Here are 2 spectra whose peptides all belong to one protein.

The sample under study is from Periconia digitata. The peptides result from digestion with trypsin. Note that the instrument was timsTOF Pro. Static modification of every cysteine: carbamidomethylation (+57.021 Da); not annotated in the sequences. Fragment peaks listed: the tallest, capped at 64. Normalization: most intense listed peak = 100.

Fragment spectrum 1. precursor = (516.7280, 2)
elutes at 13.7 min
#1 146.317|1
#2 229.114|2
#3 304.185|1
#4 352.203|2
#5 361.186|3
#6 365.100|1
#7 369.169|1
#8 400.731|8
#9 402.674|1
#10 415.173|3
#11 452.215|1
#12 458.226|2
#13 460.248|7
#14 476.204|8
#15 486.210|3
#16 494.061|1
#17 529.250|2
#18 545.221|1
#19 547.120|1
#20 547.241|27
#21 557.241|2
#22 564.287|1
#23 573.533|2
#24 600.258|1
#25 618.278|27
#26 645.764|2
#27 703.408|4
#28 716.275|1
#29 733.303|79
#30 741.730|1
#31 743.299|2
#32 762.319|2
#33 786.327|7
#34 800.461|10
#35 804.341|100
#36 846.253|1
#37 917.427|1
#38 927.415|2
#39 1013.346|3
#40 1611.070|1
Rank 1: DLADAADEGR (99%)
Marked peaks: 804.341 = y8, 733.303 = y7, 618.278 = y6, 547.241 = y5, 476.204 = y4, 786.327 = y8-H2O, 415.173 = b4, 486.210 = b5, 229.114 = b2, 917.427 = y9, 716.275 = y7-NH3, 402.674 = y8 2+

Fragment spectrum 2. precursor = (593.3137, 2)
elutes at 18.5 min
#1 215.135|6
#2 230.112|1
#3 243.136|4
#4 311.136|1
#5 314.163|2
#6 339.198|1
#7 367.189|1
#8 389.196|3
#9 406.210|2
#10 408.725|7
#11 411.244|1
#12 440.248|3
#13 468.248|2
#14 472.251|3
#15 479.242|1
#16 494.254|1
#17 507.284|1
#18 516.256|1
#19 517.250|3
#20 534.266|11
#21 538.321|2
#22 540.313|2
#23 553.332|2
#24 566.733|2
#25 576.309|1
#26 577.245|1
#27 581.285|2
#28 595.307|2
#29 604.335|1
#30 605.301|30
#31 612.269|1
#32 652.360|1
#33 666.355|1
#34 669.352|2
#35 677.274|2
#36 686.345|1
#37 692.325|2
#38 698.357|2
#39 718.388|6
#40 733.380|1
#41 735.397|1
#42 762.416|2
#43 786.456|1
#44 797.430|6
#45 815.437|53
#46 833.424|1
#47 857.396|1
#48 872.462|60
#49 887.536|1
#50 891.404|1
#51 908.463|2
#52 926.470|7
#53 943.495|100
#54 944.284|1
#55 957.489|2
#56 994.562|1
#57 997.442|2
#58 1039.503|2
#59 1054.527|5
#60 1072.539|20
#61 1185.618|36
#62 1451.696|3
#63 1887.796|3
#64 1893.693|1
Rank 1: IEAGPIAQQMK (99%)
Marked peaks: 943.495 = y9, 872.462 = y8, 815.437 = y7, 1185.618 = parent, 605.301 = y5, 1072.539 = y10, 534.266 = y4, 926.470 = y9-NH3, 718.388 = y6, 215.135 = a2, 1054.527 = y10-H2O, 243.136 = b2, 472.251 = y9 2+, 440.248 = a5, 406.210 = y3, 314.163 = b3, 1039.503 = b10, 908.463 = b9, 468.248 = b5, 762.416 = b8-H2O, 652.360 = b7, 516.256 = y4-H2O, 339.198 = AGPI internal

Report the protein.
Branched-chain-amino-acid aminotransferase (PDIGIT_LOCUS986, A0A9W4U0V8).

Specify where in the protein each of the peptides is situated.
DLADAADEGR (345-354), IEAGPIAQQMK (388-398).

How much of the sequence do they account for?
Coverage: 21 of 420 residues, 5%.